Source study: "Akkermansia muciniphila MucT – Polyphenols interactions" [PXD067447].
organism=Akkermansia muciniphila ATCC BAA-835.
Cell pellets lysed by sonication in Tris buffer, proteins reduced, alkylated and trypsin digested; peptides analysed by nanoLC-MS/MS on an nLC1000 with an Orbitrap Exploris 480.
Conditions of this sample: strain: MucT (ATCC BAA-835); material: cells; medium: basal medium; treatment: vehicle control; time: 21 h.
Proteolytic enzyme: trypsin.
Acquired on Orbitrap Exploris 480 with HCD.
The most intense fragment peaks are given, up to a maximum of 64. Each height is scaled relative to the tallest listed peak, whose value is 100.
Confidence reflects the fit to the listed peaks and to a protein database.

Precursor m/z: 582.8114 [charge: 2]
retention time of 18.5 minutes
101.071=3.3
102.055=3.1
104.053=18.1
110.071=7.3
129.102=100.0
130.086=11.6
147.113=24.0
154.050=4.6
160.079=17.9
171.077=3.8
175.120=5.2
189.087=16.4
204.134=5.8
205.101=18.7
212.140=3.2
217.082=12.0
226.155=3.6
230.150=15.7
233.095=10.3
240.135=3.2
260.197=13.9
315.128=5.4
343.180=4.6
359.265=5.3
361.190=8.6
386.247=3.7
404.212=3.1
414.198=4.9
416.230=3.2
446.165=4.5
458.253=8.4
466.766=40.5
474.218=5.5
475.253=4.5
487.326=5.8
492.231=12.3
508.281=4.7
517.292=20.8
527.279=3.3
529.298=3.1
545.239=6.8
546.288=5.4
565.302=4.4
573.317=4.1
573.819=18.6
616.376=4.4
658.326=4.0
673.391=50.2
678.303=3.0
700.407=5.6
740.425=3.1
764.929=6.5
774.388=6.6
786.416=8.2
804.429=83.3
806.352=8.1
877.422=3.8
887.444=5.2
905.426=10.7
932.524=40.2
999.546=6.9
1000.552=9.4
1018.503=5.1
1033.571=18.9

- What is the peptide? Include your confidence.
  MTKMGEQVLK (confident)

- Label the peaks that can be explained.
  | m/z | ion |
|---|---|
| 147.113 | y1 |
| 260.197 | y2 |
| 359.265 | y3 |
| 487.326 | y4 |
| 673.391 | y6 |
| 804.429 | y7 |
| 932.524 | y8 |
| 466.766 | y8^2+ |
| 1033.571 | y9 |
| 517.292 | y9^2+ |
| 233.095 | b2 |
| 361.190 | b3 |
| 492.231 | b4 |
| 806.352 | b7 |
| 905.426 | b8 |
| 1018.503 | b9 |
| 129.102 | y1-H2O |
| 130.086 | y1-NH3 |
| 786.416 | y7-H2O |
| 458.253 | y8-NH3^2+ |
| 508.281 | y9-H2O^2+ |
| 343.180 | b3-H2O |
| 474.218 | b4-H2O |
| 205.101 | a2 |
| 877.422 | a8 |
| 212.140 | TK-H2O internal |
| 230.150 | TK internal |
| 315.128 | GEQ internal |
| 414.198 | GEQV internal |
| 101.071 | imm Q |
| 102.055 | imm E |
| 104.053 | imm M |

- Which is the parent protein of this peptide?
  Phosphoenolpyruvate carboxykinase [GTP] (pckG, B2URF0), residues 148 to 157.

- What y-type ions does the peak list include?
  y1, y2, y3, y4, y6, y7, y8 and y9.

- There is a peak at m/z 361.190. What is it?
  The peak at m/z 361.190 belongs to b3, i.e. the first 3 residues (MTK), charge 1+.